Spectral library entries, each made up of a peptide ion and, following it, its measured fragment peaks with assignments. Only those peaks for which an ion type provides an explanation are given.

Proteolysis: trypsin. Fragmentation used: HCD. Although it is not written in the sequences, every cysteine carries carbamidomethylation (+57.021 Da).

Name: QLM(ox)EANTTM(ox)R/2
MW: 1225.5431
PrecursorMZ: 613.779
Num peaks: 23
175.119 13 y1
214.154 47 a2
224.139 19 b2-18
225.123 8 b2-17
277.084 44 int(M(ox)E)
359.203 9 y3-64
371.175 11 b3-18
372.158 100 b3-17
423.198 18 y3
501.199 31 b4-17
524.251 14 y4
574.292 69 y5-64
604.773 46 precursor-18^2+
605.266 10 precursor-17^2+
638.290 55 y5
645.330 65 y6-64
692.308 11 y6-17
709.328 53 y6
774.369 73 y7-64
820.362 12 y7-18
838.375 48 y7
921.409 62 y8-64
985.403 14 y8
Certainty: almost certain, 99%